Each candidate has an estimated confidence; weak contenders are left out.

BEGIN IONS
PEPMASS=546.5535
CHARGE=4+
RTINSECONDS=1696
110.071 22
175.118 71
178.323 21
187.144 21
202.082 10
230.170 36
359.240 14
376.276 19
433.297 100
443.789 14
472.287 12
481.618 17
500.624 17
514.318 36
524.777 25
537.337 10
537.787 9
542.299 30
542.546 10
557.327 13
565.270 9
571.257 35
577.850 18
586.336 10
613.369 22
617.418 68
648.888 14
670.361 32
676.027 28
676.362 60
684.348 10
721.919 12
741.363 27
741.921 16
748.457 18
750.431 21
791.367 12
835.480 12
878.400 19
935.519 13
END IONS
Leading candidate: [+229.1629]-LAK[+229.1629]DREAAEGLGSHDR
Posterior probability: 90%
Molecular formula: C86[13C]8H157N27[15N]2O30
Mass error: -0.5 ppm
Bond coverage: 7 of 15
From protein: Calpain-2 catalytic subunit (CAPN2, P17655)
Position in protein: 8-23
Observed mass: 2182.185 Da
Residues the ladder does not order: L1-D4, R5-E9, H14-D15
Assignments: 175.118 is y1, 230.170 is whole tag, 571.257 is y5, 670.361 is b15(3+), 542.299 is prec-NH3(4+), 741.363 is y7, 613.369 is b7-NH3(2+), 110.071 is imm. H, 750.431 is b10(2+), 577.850 is b6-NH3(2+), 500.624 is b10(3+), 481.618 is b9(3+), 741.921 is b10-NH3(2+), 443.789 is b4(2+), 648.888 is b8-NH3(2+), 557.327 is b12(3+), 721.919 is b9(2+), 835.480 is b12(2+), 586.336 is b13(3+), 542.546 is prec-NH3(4+) 13C, 684.348 is y6

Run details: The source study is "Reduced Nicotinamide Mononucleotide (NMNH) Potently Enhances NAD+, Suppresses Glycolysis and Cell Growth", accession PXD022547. The sample derives from Homo sapiens. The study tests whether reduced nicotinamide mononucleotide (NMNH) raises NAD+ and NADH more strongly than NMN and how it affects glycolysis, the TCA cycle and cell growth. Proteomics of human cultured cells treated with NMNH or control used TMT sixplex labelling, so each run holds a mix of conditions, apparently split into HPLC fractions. Sample conditions: material: cultured cells. Protease for the digest: trypsin. Fragmentation by HCD; spectra measured on Orbitrap Fusion Lumos.